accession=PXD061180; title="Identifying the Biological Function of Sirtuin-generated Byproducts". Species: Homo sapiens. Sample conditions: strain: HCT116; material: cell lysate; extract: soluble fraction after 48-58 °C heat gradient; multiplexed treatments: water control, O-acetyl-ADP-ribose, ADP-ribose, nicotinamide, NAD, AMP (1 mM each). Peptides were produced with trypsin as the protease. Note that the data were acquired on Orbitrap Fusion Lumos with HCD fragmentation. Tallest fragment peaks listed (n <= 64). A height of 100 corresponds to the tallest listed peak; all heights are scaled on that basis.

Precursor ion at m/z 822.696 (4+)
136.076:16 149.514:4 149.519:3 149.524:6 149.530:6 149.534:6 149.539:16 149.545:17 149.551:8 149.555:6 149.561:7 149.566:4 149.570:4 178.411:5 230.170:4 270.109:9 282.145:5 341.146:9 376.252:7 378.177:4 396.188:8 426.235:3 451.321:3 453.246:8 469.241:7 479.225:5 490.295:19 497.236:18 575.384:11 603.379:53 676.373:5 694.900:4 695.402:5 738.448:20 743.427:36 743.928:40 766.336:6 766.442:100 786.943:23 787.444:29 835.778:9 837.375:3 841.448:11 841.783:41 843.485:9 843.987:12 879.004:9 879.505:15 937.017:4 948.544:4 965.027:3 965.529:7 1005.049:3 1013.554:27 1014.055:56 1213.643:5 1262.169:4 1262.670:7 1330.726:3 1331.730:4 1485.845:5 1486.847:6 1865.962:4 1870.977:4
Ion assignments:
766.442	b(4)
1014.055	y(18) 2+ M+1
603.379	b(3)
743.928	y(12) 2+ M+1
743.427	y(12) 2+
787.444	y(13) 2+ M+1
1013.554	y(18) 2+
786.943	y(13) 2+
738.448	a(4)
490.295	b(2)
497.236	int. PPSNT
136.076	Imm-Y
879.505	y(15) 2+ M+1
843.987	y(14) 2+ M+1
575.384	a(3)
841.448	y(23) 3+
843.485	y(14) 2+
879.004	y(15) 2+
341.146	int. PGDA
270.109	int. PGD
396.188	int. PPSN
1262.670	b(9)
965.529	y(17) 2+ M+1
376.252	b(1)
1486.847	y(12) M+1
1485.845	y(12)
282.145	int. PPS
695.402	y(11) 2+ M+1
948.544	y(6)
694.900	y(11) 2+
451.321	y(1)
965.027	y(17) 2+
1005.049	y(18)-NH3 2+
Likeliest peptide: (tmtpro)-ANLYPPSNTPGDALSPGGGLRPNGQTK(tmtpro)
Estimated confidence: 99%
Calculated monoisotopic mass: 3286.7555 Da | Intensity explained: 73% | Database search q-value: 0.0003